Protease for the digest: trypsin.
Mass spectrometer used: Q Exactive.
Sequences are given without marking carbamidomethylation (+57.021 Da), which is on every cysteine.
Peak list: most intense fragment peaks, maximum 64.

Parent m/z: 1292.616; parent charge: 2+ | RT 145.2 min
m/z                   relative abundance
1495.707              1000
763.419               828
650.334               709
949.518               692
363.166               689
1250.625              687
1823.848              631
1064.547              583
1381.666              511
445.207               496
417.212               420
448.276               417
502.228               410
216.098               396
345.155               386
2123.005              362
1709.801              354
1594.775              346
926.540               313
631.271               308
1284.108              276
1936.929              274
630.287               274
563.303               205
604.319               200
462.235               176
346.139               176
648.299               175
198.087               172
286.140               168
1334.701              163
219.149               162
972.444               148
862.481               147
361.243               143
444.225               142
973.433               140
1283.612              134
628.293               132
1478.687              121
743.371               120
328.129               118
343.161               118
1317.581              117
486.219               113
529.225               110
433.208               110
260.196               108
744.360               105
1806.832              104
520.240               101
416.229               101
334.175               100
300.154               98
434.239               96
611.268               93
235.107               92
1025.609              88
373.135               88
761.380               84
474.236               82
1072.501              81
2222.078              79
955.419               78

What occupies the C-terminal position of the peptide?
Lysine, K.

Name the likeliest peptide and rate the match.
QSFVGEINDVNMWDSVLSDSTIK - 0.99

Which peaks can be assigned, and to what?
ion	m/z
b2-H2O	198.087
b2	216.098
internal SF	235.107
y2	260.196
internal VGE	286.140
internal GEI	300.154
internal SFV	334.175
internal IND	343.161
b3-H2O	345.155
b3-NH3	346.139
y3	361.243
b3	363.166
internal FVGE	433.208
a4	434.239
b4-H2O	444.225
b4-NH3	445.207
y4	448.276
b4	462.235
b5-NH3	502.228
y5	563.303
b6-H2O	630.287
b6-NH3	631.271
b6	648.299
y6	650.334
b7-H2O	743.371
b7-NH3	744.360
b7	761.380
y7	763.419
y8	862.481
y9	949.518
b9-H2O	972.444
b9-NH3	973.433
y10	1064.547
b10-NH3	1072.501
y11	1250.625
parent-H2O^2+	1283.612
parent-NH3^2+	1284.108
b12-NH3	1317.581
y12	1381.666
y13-NH3	1478.687
y13	1495.707
y14	1594.775
y15	1709.801
y16-NH3	1806.832
y16	1823.848
y17	1936.929
y19	2123.005
y20	2222.078

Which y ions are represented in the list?
y2, y3, y4, y5, y6, y7, y8, y9, y10, y11, y12, y13, y14, y15, y16, y17, y19 and y20.

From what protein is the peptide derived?
Pentraxin family member (LOC115576426, A0A671X312), residues 177 to 199 (not unique: other genes encoding it, 1).

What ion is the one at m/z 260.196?
At m/z 260.196: y2, corresponding to the last 2 residues (IK), charge 1+.